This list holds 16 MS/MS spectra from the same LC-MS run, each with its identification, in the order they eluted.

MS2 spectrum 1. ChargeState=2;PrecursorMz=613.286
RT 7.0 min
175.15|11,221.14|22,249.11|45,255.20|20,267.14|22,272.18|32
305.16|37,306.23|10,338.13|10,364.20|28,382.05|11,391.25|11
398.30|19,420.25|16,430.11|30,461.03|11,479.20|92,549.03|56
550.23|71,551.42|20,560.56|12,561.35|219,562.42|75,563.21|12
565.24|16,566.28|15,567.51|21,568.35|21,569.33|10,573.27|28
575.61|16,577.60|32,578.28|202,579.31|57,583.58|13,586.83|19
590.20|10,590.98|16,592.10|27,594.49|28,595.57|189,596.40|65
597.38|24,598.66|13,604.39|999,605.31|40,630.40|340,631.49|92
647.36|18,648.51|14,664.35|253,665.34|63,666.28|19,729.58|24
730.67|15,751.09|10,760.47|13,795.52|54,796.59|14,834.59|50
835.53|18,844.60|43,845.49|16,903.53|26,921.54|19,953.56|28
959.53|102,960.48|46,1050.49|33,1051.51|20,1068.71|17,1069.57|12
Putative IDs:
1) EHDDVPLDSAK 99%
Marked peaks: 249.11 (b2-H2O), 267.14 (b2), 305.16 (y3), 364.20 (b3-H2O), 479.20 (b4-H2O), 549.03 (y10++), 568.35 (a5), 578.28 (b5-H2O), 579.31 (b5-H2O 13C), 604.39 (precursor-H2O++), 630.40 (y6), 631.49 (y6 13C), 729.58 (y7), 844.60 (y8), 845.49 (y8 13C), 903.53 (b8-H2O), 959.53 (y9), 960.48 (y9 13C)

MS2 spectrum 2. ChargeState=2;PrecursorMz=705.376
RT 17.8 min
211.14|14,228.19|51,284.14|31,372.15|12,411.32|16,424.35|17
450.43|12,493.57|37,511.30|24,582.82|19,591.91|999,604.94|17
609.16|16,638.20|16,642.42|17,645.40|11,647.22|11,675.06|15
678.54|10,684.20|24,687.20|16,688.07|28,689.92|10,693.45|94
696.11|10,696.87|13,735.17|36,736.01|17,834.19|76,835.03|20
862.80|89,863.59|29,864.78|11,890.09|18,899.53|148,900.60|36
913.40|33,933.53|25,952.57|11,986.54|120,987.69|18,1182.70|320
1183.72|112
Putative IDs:
1) VQPVSPC(+57.02)PSPTIK 90%
Marked peaks: 228.19 (b2), 511.30 (b5), 591.91 (y11++), 899.53 (y8), 900.60 (y8 13C), 986.54 (y9), 987.69 (y9 13C), 1182.70 (y11), 1183.72 (y11 13C)

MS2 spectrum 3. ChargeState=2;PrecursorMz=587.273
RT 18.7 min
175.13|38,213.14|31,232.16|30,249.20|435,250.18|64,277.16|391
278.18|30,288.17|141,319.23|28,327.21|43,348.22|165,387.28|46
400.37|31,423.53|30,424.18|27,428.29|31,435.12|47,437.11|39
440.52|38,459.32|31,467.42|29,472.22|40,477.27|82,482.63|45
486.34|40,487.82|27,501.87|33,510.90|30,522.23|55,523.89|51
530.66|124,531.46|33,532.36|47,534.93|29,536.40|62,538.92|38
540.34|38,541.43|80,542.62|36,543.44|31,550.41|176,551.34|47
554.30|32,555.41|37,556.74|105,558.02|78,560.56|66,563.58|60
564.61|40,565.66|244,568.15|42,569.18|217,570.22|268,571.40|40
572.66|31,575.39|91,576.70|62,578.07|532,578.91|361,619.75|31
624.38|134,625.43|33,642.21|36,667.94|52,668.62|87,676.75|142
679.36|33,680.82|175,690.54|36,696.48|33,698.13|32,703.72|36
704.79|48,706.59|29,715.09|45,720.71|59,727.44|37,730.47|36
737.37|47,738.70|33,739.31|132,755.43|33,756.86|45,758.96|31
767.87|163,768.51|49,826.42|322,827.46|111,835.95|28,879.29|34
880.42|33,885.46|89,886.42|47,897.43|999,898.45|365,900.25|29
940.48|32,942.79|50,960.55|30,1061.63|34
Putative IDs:
1) LYASDFENSK 99%
Marked peaks: 249.20 (a2), 277.16 (b2), 348.22 (y3 or b3), 477.27 (y4), 530.66 (y9++), 532.36 (b5-H2O), 550.41 (b5), 551.34 (b5 13C), 578.07 (precursor-H2O++), 624.38 (y5), 625.43 (y5 13C), 679.36 (b6-H2O), 739.31 (y6), 826.42 (y7), 827.46 (y7 13C), 897.43 (y8), 898.45 (y8 13C), 940.48 (b8)

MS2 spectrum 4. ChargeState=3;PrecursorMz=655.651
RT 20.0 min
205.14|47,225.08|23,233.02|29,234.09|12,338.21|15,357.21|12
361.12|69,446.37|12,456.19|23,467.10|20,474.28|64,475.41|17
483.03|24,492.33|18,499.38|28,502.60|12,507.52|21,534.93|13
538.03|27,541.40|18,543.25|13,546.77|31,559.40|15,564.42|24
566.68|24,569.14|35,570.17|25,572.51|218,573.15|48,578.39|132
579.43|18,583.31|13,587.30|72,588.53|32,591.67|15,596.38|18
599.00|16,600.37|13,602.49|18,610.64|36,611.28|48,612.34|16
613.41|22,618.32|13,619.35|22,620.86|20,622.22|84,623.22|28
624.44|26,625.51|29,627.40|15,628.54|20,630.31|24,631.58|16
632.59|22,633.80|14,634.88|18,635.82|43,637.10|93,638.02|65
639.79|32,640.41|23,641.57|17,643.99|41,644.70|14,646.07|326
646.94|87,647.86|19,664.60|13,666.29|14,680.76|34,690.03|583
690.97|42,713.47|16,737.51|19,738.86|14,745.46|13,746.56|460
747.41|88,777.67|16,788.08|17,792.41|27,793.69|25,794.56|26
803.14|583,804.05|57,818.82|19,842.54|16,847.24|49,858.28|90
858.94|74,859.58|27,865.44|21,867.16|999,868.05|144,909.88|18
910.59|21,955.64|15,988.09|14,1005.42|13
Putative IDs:
1) TMQLLASQEC(+57.02)GKEDQVK 99%
Marked peaks: 205.14 (a2), 233.02 (b2), 361.12 (b3), 456.19 (b4-H2O), 474.28 (b4), 475.41 (b4 13C), 546.77 (y9++), 572.51 (y15-H2O+++ or b10-H2O++), 578.39 (y15+++), 587.30 (b5), 622.22 (y16+++), 640.41 (b6-H2O), 690.03 (y12++), 746.56 (y13++ or y6), 803.14 (y14++), 858.28 (y15-H2O++ or y15-NH3++), 867.16 (y15++)

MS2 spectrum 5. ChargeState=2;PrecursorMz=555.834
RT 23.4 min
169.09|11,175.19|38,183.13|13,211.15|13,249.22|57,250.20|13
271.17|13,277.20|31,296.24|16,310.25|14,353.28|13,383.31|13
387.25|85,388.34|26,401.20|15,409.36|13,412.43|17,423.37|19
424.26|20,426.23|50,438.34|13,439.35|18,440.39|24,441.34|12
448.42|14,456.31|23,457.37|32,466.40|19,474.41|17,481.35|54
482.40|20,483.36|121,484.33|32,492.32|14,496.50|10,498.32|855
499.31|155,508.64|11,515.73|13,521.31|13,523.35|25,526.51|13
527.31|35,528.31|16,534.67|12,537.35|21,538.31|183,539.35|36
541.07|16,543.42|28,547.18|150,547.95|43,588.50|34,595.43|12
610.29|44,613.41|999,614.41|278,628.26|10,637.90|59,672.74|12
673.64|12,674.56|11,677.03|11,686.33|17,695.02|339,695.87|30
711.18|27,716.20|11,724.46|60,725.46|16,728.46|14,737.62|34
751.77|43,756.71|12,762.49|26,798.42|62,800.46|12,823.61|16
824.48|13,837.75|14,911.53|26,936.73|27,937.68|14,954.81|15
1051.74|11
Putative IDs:
1) RLIDPEVLR 99%
Marked peaks: 175.19 (y1), 387.25 (y3), 388.34 (y3 13C), 481.35 (b4-NH3), 482.40 (b4-NH3 13C), 498.32 (b4), 547.18 (precursor-H2O++), 613.41 (y5), 614.41 (y5 13C), 724.46 (b6), 725.46 (b6 13C)

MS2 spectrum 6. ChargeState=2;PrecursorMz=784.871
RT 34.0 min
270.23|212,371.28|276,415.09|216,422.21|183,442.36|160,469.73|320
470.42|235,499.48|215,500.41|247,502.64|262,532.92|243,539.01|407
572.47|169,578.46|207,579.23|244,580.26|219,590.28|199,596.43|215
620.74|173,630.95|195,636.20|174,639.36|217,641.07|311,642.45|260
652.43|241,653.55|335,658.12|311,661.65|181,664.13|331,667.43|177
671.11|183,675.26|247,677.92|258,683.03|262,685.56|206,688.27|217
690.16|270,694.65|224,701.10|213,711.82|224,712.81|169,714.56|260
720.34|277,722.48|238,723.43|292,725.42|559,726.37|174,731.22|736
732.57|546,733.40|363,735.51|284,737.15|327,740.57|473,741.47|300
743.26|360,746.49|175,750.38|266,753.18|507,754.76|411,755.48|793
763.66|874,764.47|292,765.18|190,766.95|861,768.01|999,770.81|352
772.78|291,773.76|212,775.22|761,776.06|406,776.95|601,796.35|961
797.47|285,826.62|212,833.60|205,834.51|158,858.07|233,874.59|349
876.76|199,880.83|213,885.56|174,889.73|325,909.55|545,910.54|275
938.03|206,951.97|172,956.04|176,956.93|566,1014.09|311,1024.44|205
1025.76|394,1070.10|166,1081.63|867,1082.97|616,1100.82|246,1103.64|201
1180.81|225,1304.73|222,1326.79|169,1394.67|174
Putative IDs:
1) TGETVGDIAM(+15.99)QQFR 99%
Marked peaks: 270.23 (b3-H2O), 371.28 (b4-H2O), 470.42 (b5-H2O), 578.46 (y4), 725.42 (y5), 726.37 (y5 13C), 796.35 (y6), 797.47 (y6 13C), 909.55 (y7), 910.54 (y7 13C), 1024.44 (y8), 1081.63 (y9), 1180.81 (y10), 1394.67 (b13)

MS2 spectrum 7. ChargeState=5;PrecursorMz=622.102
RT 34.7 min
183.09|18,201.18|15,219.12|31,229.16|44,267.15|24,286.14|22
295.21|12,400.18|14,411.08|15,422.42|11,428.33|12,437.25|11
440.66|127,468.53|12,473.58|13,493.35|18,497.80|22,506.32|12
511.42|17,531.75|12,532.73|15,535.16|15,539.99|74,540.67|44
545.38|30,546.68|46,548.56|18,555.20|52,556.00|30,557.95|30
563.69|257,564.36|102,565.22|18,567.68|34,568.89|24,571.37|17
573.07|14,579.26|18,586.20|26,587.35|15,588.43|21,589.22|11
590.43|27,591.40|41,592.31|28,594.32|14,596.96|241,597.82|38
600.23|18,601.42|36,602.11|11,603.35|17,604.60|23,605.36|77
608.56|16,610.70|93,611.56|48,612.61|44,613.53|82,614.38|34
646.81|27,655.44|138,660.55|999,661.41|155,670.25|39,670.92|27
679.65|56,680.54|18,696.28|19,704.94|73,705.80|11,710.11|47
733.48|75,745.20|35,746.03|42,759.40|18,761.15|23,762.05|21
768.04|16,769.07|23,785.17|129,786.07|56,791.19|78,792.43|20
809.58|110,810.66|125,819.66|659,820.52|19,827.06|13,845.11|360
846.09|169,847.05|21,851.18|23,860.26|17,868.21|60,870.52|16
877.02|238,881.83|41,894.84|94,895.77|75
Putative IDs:
1) FC(+57.02)HKDPDTVASVMEAVPIDAAEPTHGRR 90%
Marked peaks: 563.69 (b15+++), 596.96 (b16+++), 660.55 (y12++), 785.17 (b6), 786.07 (b6 13C), 809.58 (b14++), 845.11 (b15++), 894.84 (b16++)

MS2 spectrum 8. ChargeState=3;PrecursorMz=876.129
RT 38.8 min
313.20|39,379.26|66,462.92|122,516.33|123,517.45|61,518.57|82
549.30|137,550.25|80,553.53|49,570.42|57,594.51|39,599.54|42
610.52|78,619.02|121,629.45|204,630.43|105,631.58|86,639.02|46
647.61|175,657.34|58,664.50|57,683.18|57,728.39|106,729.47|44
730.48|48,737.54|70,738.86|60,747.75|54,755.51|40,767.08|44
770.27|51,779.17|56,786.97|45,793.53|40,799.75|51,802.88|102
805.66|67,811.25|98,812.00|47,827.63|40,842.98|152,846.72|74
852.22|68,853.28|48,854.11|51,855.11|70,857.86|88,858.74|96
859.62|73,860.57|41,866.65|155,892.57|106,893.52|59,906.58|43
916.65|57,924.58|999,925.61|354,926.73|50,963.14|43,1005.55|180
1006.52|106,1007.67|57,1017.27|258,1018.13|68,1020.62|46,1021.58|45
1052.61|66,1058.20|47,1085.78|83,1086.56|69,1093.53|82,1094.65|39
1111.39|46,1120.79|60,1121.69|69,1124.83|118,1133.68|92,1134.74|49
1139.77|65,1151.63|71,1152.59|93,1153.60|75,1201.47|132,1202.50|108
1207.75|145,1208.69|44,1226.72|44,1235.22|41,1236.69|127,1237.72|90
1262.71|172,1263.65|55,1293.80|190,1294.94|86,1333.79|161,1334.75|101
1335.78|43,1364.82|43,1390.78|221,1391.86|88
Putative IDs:
1) VLDEHGQIIQEAGPSQPVVLHGFR 99%
Marked peaks: 379.26 (y3), 462.92 (y8++), 516.33 (y4), 570.42 (y10++), 619.02 (y11++), 629.45 (y5), 630.43 (y5 13C), 647.61 (y12++), 728.39 (y6), 729.47 (y6 13C), 827.63 (y7), 842.98 (b16-H2O++), 892.57 (b8), 893.52 (b8 13C), 906.58 (y8-H2O), 924.58 (y8), 925.61 (y8 13C), 1005.55 (b9), 1006.52 (b9 13C), 1017.27 (y19++), 1052.61 (y9), 1085.78 (y20++), 1121.69 (y10-H2O), 1124.83 (b21++), 1133.68 (b10), 1134.74 (b10 13C), 1139.77 (y10), 1207.75 (y22++), 1226.72 (b23++), 1236.69 (y11), 1237.72 (y11 13C), 1262.71 (b11), 1263.65 (b11 13C), 1293.80 (y12), 1294.94 (y12 13C), 1333.79 (b12), 1334.75 (b12 13C), 1364.82 (y13), 1390.78 (b13), 1391.86 (b13 13C)

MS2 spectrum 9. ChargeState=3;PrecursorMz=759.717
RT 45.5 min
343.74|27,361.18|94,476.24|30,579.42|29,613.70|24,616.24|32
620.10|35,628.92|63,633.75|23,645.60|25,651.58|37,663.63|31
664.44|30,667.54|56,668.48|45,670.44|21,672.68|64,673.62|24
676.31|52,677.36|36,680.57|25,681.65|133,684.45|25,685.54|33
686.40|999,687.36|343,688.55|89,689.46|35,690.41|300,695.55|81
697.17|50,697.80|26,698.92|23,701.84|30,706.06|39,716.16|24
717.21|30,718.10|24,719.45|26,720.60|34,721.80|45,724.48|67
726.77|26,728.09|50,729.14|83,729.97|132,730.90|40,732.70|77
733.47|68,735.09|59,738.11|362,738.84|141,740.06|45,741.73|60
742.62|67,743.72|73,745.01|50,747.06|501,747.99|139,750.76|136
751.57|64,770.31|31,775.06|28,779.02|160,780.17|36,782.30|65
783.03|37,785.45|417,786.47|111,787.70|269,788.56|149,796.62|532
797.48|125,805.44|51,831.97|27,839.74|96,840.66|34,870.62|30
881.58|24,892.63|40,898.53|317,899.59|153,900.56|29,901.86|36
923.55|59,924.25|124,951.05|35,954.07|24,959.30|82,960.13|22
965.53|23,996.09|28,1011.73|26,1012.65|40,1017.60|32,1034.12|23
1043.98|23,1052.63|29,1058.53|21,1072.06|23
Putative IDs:
1) VSSHPAGGGNGGSSNLLVPLDWR 90%
Marked peaks: 361.18 (y2), 476.24 (y3), 686.40 (y5), 687.36 (y5 13C), 690.41 (b16++), 738.11 (b17-H2O++), 747.06 (b17++), 785.45 (y6), 786.47 (y6 13C), 796.62 (b18++), 898.53 (y7), 899.59 (y7 13C), 959.30 (b21++)

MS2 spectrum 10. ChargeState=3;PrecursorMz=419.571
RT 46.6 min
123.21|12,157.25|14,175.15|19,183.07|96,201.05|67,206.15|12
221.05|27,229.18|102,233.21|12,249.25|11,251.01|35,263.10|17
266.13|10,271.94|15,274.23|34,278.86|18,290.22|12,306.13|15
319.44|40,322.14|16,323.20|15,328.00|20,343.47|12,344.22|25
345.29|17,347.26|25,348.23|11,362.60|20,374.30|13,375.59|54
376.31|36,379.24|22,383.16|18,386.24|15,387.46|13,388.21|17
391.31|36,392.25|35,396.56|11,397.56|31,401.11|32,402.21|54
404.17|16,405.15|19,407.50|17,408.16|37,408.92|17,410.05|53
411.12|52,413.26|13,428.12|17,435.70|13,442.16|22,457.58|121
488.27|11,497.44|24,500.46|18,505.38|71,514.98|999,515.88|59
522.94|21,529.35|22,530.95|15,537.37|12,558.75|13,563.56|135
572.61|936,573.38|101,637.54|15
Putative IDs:
1) LDDYLHLIVR 99%
Marked peaks: 229.18 (b2), 274.23 (y2), 319.44 (y5++), 344.22 (b3), 379.24 (b6++), 457.58 (y7++), 514.98 (y8++), 563.56 (y9-H2O++), 572.61 (y9++)

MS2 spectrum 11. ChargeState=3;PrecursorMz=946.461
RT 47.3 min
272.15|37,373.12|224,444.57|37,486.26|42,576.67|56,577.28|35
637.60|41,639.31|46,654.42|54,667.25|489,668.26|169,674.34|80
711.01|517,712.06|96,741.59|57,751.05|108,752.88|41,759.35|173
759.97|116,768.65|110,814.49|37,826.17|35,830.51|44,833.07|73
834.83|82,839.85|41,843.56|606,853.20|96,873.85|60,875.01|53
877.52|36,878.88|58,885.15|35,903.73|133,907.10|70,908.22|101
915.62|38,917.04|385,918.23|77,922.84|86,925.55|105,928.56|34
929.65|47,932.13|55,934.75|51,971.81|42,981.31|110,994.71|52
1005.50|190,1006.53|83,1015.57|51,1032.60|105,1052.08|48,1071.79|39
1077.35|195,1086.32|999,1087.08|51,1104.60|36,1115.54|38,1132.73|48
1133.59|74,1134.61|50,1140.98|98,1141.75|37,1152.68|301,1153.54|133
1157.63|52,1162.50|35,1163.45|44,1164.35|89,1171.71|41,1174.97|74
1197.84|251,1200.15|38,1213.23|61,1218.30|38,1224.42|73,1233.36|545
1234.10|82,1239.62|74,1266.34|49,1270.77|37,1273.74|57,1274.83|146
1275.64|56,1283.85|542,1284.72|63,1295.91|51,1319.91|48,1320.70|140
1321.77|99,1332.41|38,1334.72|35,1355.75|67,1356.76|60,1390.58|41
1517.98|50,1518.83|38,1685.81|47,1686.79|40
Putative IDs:
1) HC(+57.02)AAAGVPLQFPAPSSITNSNC(+57.02)LATPR 99%
Marked peaks: 272.15 (y2), 373.12 (y3), 667.25 (b7), 668.26 (b7 13C), 711.01 (y13++), 752.88 (b15++), 759.35 (y14++), 834.83 (y16-H2O++ or y16-NH3++), 843.56 (y16++), 853.20 (b17++), 877.52 (b9), 903.73 (b18++), 908.22 (y17-H2O++), 917.04 (y17++), 981.31 (y18++), 1005.50 (b10), 1006.53 (b10 13C), 1032.60 (y9), 1077.35 (y20-H2O++), 1086.32 (y20++), 1115.54 (y10-H2O), 1133.59 (y10), 1140.98 (b22++), 1152.68 (b11), 1153.54 (b11 13C), 1164.35 (y22++), 1197.84 (b23++), 1233.36 (b24++), 1270.77 (y25++), 1274.83 (b25-H2O++), 1283.85 (b25++), 1320.70 (b13), 1321.77 (b13 13C), 1332.41 (b26++), 1685.81 (y16), 1686.79 (y16 13C)

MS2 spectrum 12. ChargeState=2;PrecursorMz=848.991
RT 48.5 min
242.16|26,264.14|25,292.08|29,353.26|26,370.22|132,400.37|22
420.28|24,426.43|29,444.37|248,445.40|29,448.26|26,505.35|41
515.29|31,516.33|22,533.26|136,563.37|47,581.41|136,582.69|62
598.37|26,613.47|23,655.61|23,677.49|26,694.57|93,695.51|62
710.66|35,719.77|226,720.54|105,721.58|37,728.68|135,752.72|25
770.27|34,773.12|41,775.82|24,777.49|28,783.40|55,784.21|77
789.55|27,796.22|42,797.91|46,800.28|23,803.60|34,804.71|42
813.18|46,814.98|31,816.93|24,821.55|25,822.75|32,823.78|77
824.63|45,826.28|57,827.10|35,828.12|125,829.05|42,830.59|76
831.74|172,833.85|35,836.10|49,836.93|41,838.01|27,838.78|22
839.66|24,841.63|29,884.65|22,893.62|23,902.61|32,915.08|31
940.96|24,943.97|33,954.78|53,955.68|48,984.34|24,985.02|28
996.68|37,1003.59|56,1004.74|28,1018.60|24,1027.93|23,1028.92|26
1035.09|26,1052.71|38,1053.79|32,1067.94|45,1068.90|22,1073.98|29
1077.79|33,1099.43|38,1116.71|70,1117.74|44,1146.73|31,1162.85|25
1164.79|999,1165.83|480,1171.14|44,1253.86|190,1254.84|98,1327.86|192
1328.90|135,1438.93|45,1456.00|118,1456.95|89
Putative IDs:
1) LQQYPLIFLHPTVK 99%
Marked peaks: 242.16 (b2), 353.26 (b3-NH3), 370.22 (b3), 426.43 (y4-H2O), 444.37 (y4), 445.40 (y4 13C), 505.35 (a4), 515.29 (b4-H2O), 533.26 (b4), 563.37 (y5-H2O), 581.41 (y5), 613.47 (b5-NH3), 677.49 (y6-NH3), 694.57 (y6), 719.77 (y12-H2O++), 728.68 (y12++), 841.63 (y7), 1003.59 (b8), 1004.74 (b8 13C), 1116.71 (b9), 1117.74 (b9 13C), 1146.73 (y10-H2O), 1164.79 (y10), 1165.83 (y10 13C), 1253.86 (b10), 1254.84 (b10 13C), 1327.86 (y11), 1328.90 (y11 13C), 1438.93 (y12-NH3), 1456.00 (y12), 1456.95 (y12 13C)

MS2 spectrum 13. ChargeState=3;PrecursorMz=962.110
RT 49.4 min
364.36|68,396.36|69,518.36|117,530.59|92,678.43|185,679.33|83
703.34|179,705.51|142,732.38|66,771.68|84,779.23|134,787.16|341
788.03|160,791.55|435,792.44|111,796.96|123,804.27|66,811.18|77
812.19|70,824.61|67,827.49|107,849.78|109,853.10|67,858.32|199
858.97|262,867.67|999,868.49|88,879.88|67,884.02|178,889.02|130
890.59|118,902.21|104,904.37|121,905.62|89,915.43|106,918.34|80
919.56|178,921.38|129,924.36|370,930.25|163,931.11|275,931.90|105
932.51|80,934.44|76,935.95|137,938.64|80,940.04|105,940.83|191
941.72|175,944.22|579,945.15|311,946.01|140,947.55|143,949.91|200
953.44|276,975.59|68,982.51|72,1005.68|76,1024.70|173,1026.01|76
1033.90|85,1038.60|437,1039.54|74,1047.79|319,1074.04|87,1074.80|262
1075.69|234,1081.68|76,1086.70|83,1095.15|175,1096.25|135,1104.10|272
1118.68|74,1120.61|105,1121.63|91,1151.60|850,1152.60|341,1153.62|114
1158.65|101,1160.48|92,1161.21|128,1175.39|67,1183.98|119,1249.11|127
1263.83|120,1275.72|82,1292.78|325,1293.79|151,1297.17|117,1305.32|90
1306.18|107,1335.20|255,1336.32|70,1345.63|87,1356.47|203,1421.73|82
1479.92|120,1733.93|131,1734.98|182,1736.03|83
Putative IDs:
1) RFAGGSTNSC(+57.02)LPNTEGDDTLLC(+57.02)EITR 90%
Marked peaks: 518.36 (y4), 678.43 (y5), 679.33 (y5 13C), 732.38 (b14++), 791.55 (y6 or b8), 796.96 (b15++), 867.67 (y15++), 924.36 (y16++), 940.83 (b18++), 1005.68 (y8), 1038.60 (b10), 1039.54 (b10 13C), 1047.79 (y18++ or b20++), 1095.15 (b21-H2O++), 1104.10 (b21++), 1120.61 (y9), 1121.63 (y9 13C), 1151.60 (b11), 1152.60 (b11 13C), 1175.39 (b22-H2O++), 1275.72 (y11-NH3), 1292.78 (y11), 1293.79 (y11 13C), 1305.32 (b24++), 1421.73 (y12), 1733.93 (y15)

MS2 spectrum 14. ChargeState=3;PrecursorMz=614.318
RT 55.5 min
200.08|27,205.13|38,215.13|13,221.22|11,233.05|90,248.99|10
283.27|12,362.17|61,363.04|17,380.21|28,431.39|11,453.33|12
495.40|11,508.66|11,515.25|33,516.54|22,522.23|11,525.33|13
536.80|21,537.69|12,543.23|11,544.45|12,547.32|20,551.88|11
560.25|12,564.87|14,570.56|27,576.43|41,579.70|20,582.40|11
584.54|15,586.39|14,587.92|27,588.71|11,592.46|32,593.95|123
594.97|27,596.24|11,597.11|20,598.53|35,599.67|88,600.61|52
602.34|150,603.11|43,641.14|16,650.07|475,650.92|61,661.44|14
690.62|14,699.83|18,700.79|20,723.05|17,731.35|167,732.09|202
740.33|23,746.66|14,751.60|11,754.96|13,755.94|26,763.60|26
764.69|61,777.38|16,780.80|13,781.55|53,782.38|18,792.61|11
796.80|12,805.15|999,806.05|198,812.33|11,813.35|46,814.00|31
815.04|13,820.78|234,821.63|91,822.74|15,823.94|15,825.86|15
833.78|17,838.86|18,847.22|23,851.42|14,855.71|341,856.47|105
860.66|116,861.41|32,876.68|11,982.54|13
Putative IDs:
1) MTFYPSAYELIQLHK 99%
Marked peaks: 205.13 (a2), 233.05 (b2), 362.17 (b3-H2O), 363.04 (b3-H2O 13C), 515.25 (a4), 602.34 (b10++), 650.07 (y11++), 731.35 (y12++), 805.15 (y13++), 855.71 (y14++)

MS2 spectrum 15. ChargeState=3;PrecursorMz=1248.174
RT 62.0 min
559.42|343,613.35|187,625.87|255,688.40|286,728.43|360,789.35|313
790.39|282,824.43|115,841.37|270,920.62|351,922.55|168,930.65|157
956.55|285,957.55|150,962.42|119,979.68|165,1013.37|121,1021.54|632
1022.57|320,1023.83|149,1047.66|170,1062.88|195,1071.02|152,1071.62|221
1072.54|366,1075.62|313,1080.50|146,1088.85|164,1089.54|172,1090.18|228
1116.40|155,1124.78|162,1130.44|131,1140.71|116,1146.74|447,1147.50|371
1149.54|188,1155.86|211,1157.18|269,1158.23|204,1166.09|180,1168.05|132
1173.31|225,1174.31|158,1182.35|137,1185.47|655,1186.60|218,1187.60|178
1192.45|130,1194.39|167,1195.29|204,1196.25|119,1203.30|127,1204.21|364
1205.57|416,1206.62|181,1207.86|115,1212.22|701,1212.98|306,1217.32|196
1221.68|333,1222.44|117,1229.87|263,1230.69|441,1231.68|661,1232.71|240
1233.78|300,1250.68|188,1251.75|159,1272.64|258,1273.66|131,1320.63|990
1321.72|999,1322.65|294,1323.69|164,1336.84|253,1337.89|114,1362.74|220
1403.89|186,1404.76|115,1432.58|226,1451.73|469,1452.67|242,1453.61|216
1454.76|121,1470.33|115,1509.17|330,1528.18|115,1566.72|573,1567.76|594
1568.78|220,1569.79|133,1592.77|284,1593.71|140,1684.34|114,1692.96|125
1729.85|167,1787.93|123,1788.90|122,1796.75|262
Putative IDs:
1) NNRIDDLDDNSC(+57.02)C(+57.02)GFC(+57.02)GYDMAPMTMTEAEALR 99%
Marked peaks: 559.42 (y5), 613.35 (b5), 688.40 (y6), 728.43 (b6), 789.35 (y7), 824.43 (b7-NH3), 841.37 (b7), 920.62 (y8), 956.55 (b8), 957.55 (b8 13C), 1021.54 (y9), 1022.57 (y9 13C), 1047.66 (y18++), 1071.62 (b9), 1088.85 (b18++), 1146.74 (b19++), 1155.86 (y20++), 1185.47 (b10), 1186.60 (b10 13C), 1212.22 (b20++), 1272.64 (b11), 1273.66 (b11 13C), 1320.63 (y12), 1321.72 (y12 13C), 1336.84 (y23++), 1432.58 (b12), 1451.73 (y13), 1452.67 (y13 13C), 1528.18 (b26++), 1566.72 (y14), 1567.76 (y14 13C), 1592.77 (b27++ or b13), 1692.96 (b29++), 1729.85 (y15), 1796.75 (b15)

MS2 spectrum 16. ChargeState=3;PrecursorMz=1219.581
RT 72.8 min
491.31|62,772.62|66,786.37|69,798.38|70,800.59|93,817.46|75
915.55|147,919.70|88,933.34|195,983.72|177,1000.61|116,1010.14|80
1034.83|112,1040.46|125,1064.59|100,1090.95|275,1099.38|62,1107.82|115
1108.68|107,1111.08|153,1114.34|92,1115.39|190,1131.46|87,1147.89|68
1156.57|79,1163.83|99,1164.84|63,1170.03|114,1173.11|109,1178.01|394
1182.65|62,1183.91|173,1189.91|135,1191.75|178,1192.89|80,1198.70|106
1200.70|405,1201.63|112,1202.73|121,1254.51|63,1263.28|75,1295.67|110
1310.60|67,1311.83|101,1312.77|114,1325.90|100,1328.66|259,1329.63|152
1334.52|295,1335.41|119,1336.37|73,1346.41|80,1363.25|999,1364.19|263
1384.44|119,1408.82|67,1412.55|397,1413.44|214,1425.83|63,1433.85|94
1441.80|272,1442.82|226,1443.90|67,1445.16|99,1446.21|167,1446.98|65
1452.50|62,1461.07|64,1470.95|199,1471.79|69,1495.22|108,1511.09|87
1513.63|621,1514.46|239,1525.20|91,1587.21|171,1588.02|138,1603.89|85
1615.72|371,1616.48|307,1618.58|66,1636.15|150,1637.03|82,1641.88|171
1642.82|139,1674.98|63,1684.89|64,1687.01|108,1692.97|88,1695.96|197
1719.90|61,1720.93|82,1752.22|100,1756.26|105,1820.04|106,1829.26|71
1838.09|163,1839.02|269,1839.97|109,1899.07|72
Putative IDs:
1) GPLC(+57.02)GFSDVGPENIFTKPVTVIQC(+57.02)GSEEFSGEAK 99%
Marked peaks: 491.31 (y5), 915.55 (b9-H2O), 919.70 (y17++), 983.72 (y18++ or y9), 1040.46 (y10), 1107.82 (y20++), 1182.65 (y11-H2O), 1198.70 (b12-H2O), 1200.70 (y11), 1201.63 (y11 13C), 1310.60 (y12-H2O), 1312.77 (b13-H2O), 1328.66 (y12), 1329.63 (y12 13C), 1334.52 (y24++), 1412.55 (y26++), 1425.83 (b14-H2O), 1441.80 (y13), 1442.82 (y13 13C), 1461.07 (y27-H2O++), 1513.63 (y28++), 1587.21 (y29++), 1615.72 (y30++), 1618.58 (b30-H2O++), 1641.88 (y15), 1642.82 (y15 13C), 1674.98 (b16-NH3), 1752.22 (y32++), 1756.26 (b33++), 1820.04 (b17), 1838.09 (y17), 1899.07 (b18-H2O)

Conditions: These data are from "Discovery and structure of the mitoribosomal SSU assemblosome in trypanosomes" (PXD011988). This sample is of Trypanosoma brucei brucei TREU927 origin. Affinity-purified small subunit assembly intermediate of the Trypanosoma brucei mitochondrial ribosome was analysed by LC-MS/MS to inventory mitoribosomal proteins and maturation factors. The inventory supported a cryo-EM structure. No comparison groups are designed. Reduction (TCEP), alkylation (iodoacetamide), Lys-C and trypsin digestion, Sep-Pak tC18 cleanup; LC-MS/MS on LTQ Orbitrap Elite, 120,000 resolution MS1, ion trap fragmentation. Sample details: strain: TREU927; material: affinity-purified mitoribosomal small subunit assembly intermediate. Digested with trypsin. Source instrument: LTQ Orbitrap Elite. Expect fragment mass errors of up to 0.5 m/z.